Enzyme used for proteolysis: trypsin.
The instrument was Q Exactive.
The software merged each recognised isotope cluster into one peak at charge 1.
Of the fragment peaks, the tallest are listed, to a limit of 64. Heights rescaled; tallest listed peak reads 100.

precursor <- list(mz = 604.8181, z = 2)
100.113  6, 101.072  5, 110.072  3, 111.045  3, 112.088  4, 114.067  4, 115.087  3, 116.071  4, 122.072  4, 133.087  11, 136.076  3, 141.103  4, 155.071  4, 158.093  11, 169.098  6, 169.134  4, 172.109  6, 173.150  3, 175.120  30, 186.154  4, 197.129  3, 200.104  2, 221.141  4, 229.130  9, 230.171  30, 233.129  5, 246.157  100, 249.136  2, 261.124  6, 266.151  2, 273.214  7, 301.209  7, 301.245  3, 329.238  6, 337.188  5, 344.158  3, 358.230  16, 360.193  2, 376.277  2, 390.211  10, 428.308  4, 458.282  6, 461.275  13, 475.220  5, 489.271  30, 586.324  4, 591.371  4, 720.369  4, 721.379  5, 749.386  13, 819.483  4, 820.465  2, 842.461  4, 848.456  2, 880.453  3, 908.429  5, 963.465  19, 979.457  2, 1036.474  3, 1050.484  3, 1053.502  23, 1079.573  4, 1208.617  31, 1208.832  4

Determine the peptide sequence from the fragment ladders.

The 2+ precursor ion, m/z 604.8181, has neutral mass 1207.622 Da.

From the C-terminus, the y series, with water plus one proton (19.018) as its origin:
y1 175.120: +156.102 = R
y2 246.157: +71.037 = A
y ion 720.369: +474.212 = an unassigned stretch
y ion 908.429: +188.060 = perhaps G + M, or S + T (order unknown)
Difference between MH+ and the last y ion: 300.20 = A with the terminal +229.16

Reading the b ions from the N-terminus, with a proton (1.007) as the start:
b1 301.209: +300.202 = A with the terminal +229.16
b2 358.230: +57.021 = G
b3 489.271: +131.041 = M
b4 586.324: +97.053 = P
b5 749.386: +163.062 = Y
b6 848.456: +99.070 = V
MH+ less water exceeds the last b ion by 342.16, corresponding to perhaps R + W (order unknown)

Between the cleavages of b 848.456 and y 246.157, by the precursor mass: 115.02 = D

The matching peptide is [+229.1629]-AGMPYVDAR; 1207.622 Da is its calculated mass.

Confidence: 0.99
Fragment ions: 112.088: R-NH3 immonium; 136.076: Y immonium; 158.093: y1-NH3; 175.120: y1; 229.130: y2-NH3; 230.171: intact tag; 233.129: internal PY-CO; 246.157: y2; 261.124: internal PY; 273.214: a1; 301.209: b1; 344.158: y3-NH3; 358.230: b2; 360.193: internal PYV; 461.275: a3; 475.220: internal PYVD; 489.271: b3; 586.324: b4; 720.369: y6; 749.386: b5; 820.465: a6; 848.456: b6; 908.429: y8